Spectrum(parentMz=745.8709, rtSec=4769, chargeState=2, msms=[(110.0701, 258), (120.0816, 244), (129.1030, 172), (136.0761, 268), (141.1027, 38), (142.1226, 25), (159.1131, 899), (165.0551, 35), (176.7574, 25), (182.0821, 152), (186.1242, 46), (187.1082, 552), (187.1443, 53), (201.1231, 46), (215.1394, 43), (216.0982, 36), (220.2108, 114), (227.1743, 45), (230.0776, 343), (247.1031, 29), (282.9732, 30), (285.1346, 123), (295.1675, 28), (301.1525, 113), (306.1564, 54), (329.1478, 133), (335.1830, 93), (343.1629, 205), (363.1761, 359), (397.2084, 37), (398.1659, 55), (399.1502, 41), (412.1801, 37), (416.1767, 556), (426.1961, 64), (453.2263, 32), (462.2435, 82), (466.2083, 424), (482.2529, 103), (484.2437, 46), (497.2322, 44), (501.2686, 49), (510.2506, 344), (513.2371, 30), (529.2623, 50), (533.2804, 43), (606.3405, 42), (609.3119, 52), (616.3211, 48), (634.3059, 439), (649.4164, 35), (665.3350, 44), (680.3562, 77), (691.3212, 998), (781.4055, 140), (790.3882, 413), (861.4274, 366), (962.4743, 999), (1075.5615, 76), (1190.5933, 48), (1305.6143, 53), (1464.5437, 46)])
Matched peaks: 182.0821: y1, 329.1478: y2, 466.2083: y3, 634.3059: y5, 691.3212: y6, 790.3882: y7, 861.4274: y8, 962.4743: y9, 1075.5615: y10, 1190.5933: y11, 187.1082: b2, 301.1525: b3, 416.1767: b4, 529.2623: b5, 398.1659: b4-H2O, 399.1502: b4-NH3, 159.1131: a2, 501.2686: a5, 187.1443: int(IT-CO), 215.1394: int(IT), 230.0776: int(ND), 285.1346: int(HF), 306.1564: int(PAH), 343.1629: int(NDI), 363.1761: int(GPAH), 453.2263: int(PAHF), 110.0701: H immonium, 120.0816: F immonium, 136.0761: Y immonium
Proposed sequence: SVNDITAVGPAHFY, near certain
PTMs: none
Formula: C68H99N17O21
Precursor mass error: +4.8 ppm
Share of listed intensity explained: 80%
Backbone bonds with an ion: 11 of 13
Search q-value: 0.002
Protein match: Serum paraoxonase/arylesterase 2 (PON2, Q15165)
Species: Homo sapiens

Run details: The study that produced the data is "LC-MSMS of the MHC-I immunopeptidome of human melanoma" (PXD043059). Sample origin: Homo sapiens. The sample: extract: MHC class I immunoprecipitated peptides. Take into account that no protease digestion was applied to these peptides. Source instrument: orbitrap.